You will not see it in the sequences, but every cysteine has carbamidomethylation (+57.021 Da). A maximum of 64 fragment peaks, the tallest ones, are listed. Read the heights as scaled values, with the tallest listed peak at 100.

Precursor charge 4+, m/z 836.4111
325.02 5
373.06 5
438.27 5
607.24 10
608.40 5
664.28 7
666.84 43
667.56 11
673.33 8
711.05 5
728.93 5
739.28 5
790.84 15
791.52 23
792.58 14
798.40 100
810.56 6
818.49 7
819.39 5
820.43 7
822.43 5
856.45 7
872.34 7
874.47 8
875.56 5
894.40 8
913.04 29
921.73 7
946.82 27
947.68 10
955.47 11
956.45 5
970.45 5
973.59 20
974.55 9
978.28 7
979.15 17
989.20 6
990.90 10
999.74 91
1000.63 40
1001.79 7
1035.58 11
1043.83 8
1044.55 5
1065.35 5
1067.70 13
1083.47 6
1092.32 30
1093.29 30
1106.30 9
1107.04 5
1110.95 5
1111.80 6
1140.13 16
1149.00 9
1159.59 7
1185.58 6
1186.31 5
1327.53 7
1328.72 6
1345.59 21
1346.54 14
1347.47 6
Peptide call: VDYQTGPIVWGEPGTN(+0.98)GQHAFYQLIHQGTK
Assignment confidence: 60%
Not ruled out: VDYQTGPIVWGEPGTNGQHAFYQLIHQ(+0.98)GTK (prob. 10%); VDYQTGPIVWGEPGTNGQ(+0.98)HAFYQLIHQGTK (prob. 10%); VDYQTGPIVWGEPGTNGQHAFYQ(+0.98)LIHQGTK (prob. 10%); none of these (prob. 10%)
Source protein: Glucose-6-phosphate isomerase (Gpi, Q6P6V0)
Position in protein: 371-400
Protein's organism: Rattus norvegicus
Measured neutral mass: 3341.615 Da
Assignments, taking the likeliest candidate:
607.24	b_5
608.40	b_5 13C
664.28	b_6
666.84	y_18^3+
673.33	b_12^2+
790.84	y_21^3+
856.45	b_8-18
874.47	b_8
875.56	b_8 13C
913.04	y_25^3+
946.82	y_26^3+
955.47	b_9-18
973.59	b_9
974.55	b_9 13C
999.74	y_18^2+
1043.83	y_28^3+
1092.32	y_20^2+
1159.59	b_10
1185.58	y_21^2+
1327.53	b_12-18
1328.72	b_12-18 13C
1345.59	b_12
1346.54	b_12 13C

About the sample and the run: Sample origin: Rattus norvegicus. Experimental condition: strain: Brown Norway; material: retina. The sample was digested using trypsin. Instrument: LTQ Orbitrap Velos. Low-resolution MS/MS; allow 0.5 m/z on fragment masses.